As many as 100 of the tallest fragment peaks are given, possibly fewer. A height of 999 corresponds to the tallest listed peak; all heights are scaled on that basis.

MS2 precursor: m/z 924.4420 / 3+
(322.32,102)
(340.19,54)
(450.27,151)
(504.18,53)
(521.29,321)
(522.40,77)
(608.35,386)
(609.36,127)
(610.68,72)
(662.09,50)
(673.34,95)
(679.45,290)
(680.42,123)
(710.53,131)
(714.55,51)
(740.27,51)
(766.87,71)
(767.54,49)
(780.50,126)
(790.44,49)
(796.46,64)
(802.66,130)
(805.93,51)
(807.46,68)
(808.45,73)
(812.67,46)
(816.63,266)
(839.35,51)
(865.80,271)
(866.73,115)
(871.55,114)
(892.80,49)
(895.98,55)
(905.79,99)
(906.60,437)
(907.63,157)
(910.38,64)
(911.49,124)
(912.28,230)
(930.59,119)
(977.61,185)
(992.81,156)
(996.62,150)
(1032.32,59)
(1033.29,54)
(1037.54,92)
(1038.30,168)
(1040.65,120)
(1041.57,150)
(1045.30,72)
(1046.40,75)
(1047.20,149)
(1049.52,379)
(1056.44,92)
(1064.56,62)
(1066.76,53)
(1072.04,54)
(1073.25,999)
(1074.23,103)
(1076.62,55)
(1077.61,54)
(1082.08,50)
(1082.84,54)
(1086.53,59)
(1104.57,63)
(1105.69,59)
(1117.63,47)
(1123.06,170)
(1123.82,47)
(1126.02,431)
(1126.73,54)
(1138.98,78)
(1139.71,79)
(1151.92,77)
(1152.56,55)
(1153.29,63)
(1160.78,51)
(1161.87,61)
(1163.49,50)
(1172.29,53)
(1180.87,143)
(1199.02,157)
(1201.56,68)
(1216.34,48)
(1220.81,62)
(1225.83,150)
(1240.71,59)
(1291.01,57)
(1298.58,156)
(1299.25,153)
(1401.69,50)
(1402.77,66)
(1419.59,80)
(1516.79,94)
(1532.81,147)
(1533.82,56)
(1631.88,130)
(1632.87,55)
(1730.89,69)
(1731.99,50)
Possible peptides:
* QEVADFLDSVDEALVVEMTASAQFR selected as M+1 - 85%
* none of these - 15%
Calculated monoisotopic mass: 2769.3167 Da; Cleavages seen: 14 of 24; Protein match: 2-oxoglutarate synthase subunit KorA (JK351_01000, A0A8T5C727); Residues: 550-574; Protein's organism: Haloferax volcanii; Neutral mass: 2770.304 Da (M+1 peak)
What each peak is: b20-H2O++ (1073.25) | b21++ (1126.02) | y5+ (608.35) | y4+ (521.29) | y6+ (679.45) | b16++ (865.80) | b15++ (816.63) | b24++ (1298.58) | y3+ (450.27) | b14+ (1532.81) | b13++ (710.53) | b15+ (1631.88) | y5+ M+1 (609.36) | y7+ (780.50) | y8+ (911.49) | y6+ M+1 (680.42) | y9+ (1040.65) | b17++ (930.59) | y2+ (322.32) | b6-NH3+ (673.34) | b19-H2O++ (1037.54) | b13+ (1419.59) | y10+ (1139.71) | y4+ M+1 (522.40) | b14++ (766.87) | b16+ (1730.89) | b15-H2O++ (807.46) | b11-H2O+ (1201.56) | b10+ (1104.57) | b10-H2O+ (1086.53) | b15+ M+1 (1632.87) | y21++ (1172.29) | b16+ M+1 (1731.99) | b20++ (1082.08) | b13-H2O+ (1401.69)

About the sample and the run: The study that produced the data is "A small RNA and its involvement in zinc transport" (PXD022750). Source species: Haloferax volcanii. Proteins were proteolysed with trypsin. For these measurements the instrument was LTQ Orbitrap Velos and fragmentation was done by CID. Fragments were measured at unit resolution, so match them within 0.5 m/z.